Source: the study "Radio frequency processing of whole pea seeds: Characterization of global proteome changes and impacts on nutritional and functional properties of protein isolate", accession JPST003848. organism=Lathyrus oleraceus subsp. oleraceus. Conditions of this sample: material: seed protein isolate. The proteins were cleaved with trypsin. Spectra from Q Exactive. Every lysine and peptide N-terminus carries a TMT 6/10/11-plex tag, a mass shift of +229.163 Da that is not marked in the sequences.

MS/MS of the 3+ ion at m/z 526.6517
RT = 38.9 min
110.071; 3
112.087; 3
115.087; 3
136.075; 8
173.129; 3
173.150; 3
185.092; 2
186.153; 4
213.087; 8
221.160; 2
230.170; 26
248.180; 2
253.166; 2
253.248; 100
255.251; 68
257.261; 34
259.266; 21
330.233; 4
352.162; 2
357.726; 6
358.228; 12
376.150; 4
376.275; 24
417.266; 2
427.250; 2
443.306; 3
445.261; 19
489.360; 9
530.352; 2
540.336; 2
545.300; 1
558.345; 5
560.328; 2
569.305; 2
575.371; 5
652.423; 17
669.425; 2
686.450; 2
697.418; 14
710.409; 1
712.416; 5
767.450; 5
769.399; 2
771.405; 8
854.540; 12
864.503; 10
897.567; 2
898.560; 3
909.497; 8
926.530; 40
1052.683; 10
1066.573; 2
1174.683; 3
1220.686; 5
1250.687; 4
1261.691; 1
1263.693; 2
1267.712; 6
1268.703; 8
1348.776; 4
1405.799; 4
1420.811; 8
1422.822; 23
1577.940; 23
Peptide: QSLRPDYIK, 99%
Intensity explained: 39% | Source protein: RNA helicase (KIW84_013648, Q8H1A5) | Protein positions: 176-184 | Organism: Pisum sativum | Neutral mass: 1576.933 Da | Residues whose order the peaks leave open: none
Assignments:
ion	m/z
R-NH3 immonium	112.087
Y immonium	136.075
tag ion	230.170
a1	330.233
b4++	357.726
b1	358.228
internal PDY	376.150
y1	376.275
a2	417.266
b2-H2O	427.250
b2	445.261
y2	489.360
a3	530.352
b3-H2O	540.336
b7++	545.300
b3	558.345
y3	652.423
b4-NH3	697.418
y4	767.450
y5	864.503
b6-NH3	909.497
b6	926.530
precursor	1577.940